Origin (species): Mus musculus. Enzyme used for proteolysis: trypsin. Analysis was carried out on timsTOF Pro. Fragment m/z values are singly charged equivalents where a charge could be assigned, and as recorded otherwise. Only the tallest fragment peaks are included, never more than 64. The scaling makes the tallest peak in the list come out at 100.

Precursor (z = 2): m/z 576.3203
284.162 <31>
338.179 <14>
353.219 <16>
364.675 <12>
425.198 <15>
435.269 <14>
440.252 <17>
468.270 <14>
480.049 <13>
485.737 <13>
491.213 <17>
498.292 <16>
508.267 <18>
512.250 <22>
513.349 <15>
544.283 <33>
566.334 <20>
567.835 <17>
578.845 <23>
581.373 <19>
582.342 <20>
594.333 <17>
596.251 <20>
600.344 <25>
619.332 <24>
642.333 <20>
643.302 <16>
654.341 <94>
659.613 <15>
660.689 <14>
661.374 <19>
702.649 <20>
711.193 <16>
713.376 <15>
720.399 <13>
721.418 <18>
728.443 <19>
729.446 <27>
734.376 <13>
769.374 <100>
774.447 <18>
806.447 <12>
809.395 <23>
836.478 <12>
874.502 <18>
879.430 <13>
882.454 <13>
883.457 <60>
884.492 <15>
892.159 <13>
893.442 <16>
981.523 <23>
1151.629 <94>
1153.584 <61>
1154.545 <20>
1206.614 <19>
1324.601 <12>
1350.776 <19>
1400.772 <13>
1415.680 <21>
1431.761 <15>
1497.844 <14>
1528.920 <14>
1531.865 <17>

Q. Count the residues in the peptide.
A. The peptide is 10 residues long.

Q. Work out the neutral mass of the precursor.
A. 1150.626 Da = 2 × (m/z − 1.00728).

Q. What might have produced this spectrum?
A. GLVLDWVHGR (99%)

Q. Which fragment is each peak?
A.
| m/z | ion |
|---|---|
| 468.270 | y4 |
| 498.292 | b5 |
| 654.341 | y5 |
| 769.374 | y6 |
| 882.454 | y7 |
| 981.523 | y8 |
| 1151.629 | precursor |

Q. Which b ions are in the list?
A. b5.

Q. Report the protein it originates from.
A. WD repeat-containing protein 81 (Wdr81, Q5ND34), residues 345 to 354.

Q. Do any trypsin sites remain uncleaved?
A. No.